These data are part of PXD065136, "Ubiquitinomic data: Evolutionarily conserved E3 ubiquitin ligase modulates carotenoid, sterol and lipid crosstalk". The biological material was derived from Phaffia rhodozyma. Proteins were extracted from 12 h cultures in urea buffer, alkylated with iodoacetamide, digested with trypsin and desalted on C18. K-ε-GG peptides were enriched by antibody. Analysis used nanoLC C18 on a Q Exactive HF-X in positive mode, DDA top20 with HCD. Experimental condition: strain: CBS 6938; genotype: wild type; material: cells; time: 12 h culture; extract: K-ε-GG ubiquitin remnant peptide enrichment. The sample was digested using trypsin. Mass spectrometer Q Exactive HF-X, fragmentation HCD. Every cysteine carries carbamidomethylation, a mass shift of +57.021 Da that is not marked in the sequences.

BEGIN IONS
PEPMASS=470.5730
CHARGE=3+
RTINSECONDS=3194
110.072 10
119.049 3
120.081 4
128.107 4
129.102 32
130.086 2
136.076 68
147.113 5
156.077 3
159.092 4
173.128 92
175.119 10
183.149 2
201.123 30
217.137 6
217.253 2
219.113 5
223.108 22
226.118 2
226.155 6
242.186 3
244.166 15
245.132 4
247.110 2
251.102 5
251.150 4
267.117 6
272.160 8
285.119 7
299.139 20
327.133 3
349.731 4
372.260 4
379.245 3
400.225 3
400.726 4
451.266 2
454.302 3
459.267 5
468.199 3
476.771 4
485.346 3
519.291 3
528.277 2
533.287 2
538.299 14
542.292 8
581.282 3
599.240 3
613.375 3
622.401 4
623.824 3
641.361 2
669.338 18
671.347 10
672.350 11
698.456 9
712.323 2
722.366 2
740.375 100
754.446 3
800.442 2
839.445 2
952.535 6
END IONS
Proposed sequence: YYMSGWHIKPK
Est. probability: 0.99
Not ruled out: n/a
Elemental formula: C68H96N16O15S; Calculated monoisotopic mass: 1408.6962 Da; Mass error: +0.7 ppm; Matched intensity: 32%; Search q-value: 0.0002; Protein: Oxysterol-binding protein (A0A0F7SHK6); Protein positions: 129-139; Species: Phaffia rhodozyma; Residues whose order the peaks leave open: S4-W6
Identified fragments:
m/z 110.072: Imm-H
m/z 129.102: y1-18
m/z 130.086: y1-17
m/z 136.076: Imm-Y
m/z 147.113: y1
m/z 159.092: Imm-W
m/z 226.155: y2-18
m/z 244.166: y2
m/z 299.139: a2
m/z 327.133: b2
m/z 372.260: y3
m/z 379.245: internal HIK
m/z 468.199: internal SGWH
m/z 476.771: y8^2+
m/z 485.346: y4
m/z 533.287: y9-18^2+
m/z 542.292: y9^2+
m/z 622.401: y5
m/z 623.824: y10^2+
m/z 952.535: y8
Another precursor seems to contribute: TVAMSYLR (2+), giving y1 175.119, b2 201.123, b3 272.160, y3 451.266, y4 538.299, y5 669.338, y6 740.375, y7 839.445